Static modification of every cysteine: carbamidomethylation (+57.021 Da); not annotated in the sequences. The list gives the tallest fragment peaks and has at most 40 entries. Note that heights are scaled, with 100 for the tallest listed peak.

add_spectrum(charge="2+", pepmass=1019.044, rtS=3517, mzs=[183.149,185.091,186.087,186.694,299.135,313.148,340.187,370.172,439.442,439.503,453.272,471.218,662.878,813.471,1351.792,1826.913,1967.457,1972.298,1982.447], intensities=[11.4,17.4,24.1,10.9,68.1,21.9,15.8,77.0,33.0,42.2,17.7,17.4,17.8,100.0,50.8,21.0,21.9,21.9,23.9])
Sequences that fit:
#1 [Acetyl]-AANATTNPSQLLPLELVDK (good, 90%)
Mods: acetylation on the N-terminus
Molecular formula: C89H149N23O31
Monoisotopic mass: 2036.0790 Da
Explained intensity: 67%
Bonds covered: 6 of 18
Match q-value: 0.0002
Stretches of unproven order: A1-A2, T6-N7, P8-L12, P13-K19
Fragment assignments: y7 (813.471) | b4 (370.172) | b3 (299.135) | y12 (1351.792) | internal-AN (186.087) | internal-TNP (313.148) | internal-LPLE (453.272) | b2 (185.091) | b5 (471.218) | internal-PLE (340.187)

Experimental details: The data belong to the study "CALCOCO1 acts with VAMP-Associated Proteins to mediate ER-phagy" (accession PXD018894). Taxonomy: Homo sapiens. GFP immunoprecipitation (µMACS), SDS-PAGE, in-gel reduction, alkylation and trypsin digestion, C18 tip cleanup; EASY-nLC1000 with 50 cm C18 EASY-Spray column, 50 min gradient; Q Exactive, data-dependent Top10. The sample: strain: Flp-In T-REx HEK293; material: cell lysate; genotype: stable expression of EGFP-CALCOCO1; treatment: bait: EGFP-CALCOCO1; extract: GFP immunoprecipitate. Protease for the digest: trypsin. For these measurements the instrument was Q Exactive and fragmentation was done by HCD.